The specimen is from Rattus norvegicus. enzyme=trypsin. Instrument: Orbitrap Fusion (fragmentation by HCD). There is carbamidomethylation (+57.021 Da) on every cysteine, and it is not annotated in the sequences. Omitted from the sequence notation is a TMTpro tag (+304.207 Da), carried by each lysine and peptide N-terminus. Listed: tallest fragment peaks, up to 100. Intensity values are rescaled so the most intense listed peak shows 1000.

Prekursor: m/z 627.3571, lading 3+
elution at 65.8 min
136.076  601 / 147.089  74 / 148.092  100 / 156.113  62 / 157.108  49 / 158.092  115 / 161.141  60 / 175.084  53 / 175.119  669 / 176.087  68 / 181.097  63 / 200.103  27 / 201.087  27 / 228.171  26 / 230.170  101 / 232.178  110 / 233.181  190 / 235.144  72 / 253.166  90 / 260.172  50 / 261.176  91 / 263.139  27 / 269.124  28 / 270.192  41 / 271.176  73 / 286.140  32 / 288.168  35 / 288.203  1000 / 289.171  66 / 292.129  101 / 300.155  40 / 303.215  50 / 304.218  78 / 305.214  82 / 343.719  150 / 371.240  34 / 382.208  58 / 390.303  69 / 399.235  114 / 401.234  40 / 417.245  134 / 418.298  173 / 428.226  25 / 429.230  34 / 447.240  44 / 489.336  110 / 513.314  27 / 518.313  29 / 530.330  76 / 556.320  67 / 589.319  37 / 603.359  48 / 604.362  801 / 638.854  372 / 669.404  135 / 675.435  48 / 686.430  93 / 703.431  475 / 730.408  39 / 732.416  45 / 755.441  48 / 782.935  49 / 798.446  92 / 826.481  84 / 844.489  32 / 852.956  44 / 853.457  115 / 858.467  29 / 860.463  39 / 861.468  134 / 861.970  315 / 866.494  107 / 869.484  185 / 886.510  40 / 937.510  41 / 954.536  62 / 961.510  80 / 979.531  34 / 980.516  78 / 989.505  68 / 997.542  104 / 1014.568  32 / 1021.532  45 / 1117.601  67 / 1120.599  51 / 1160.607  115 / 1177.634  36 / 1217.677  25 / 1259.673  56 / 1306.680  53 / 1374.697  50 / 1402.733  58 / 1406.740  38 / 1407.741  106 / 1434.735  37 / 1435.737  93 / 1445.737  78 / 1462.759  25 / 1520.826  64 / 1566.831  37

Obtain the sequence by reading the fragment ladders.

A neutral mass of 1879.049 Da follows from the precursor at m/z 627.3571 with charge 3+.

y series | from C-terminus | start H2O + H+ (19.018):
y1 175.119: +156.101 = R
y2 288.203: +113.084 = L/I
y3 417.245: +129.042 = E
y5 686.430: +269.185 = a gap, perhaps L/I + R
y7 886.510: +200.080 = a gap, perhaps A + E
y8 1014.568: +128.058 = Q
y9 1177.634: +163.066 = Y
y? 1462.759: +285.125 = a gap, perhaps E + R
What is left from the last y ion to MH+: 417.30 = L/I with the terminal +304.21

Beginning at a proton (1.007), read the b ions from the N-terminus:
b1 418.298: +417.291 = L/I with the terminal +304.21
b2 489.336: +71.038 = A
b3 604.362: +115.026 = D
b4 703.431: +99.069 = V
b5 866.494: +163.063 = Y

These singly charged ions give only part of the sequence: LADVYQ[200.080][269.185]ELR. L stands for leucine or isoleucine, which have the same mass.

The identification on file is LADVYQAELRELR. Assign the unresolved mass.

200.080 Da is AE, whose residues add up to 200.080.
269.185 Da is LR, whose residues add up to 269.185.
The whole peptide comes to 1879.049 Da, against 1879.049 measured.

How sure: 0.99
Ions assigned:
y2	288.203
b3	604.362
y1	175.119
Y immonium	136.076
b4	703.431
y10++	638.854
y7-NH3	869.484
b1	418.298
y5++	343.719
y5-NH3	669.404
y3	417.245
y9-NH3	1160.607
y1-NH3	158.092
y3-H2O	399.235
b2	489.336
b5	866.494
y8-NH3	997.542
internal YQ	292.129
y5	686.430
y6-NH3	798.446
tag ion	305.214
y12-NH3	1445.737
y2-NH3	271.176
internal VY-CO	235.144
a1	390.303
y4-NH3	556.320
y10-NH3	1259.673
y11-NH3	1374.697
y1-H2O	157.108
a4	675.435
b10++	732.416
y2-H2O	270.192
y7	886.510
y9++	589.319
y9	1177.634
y8	1014.568
internal ADV	286.140
internal VY	263.139
internal QA	200.103
internal AE	201.087
y12	1462.759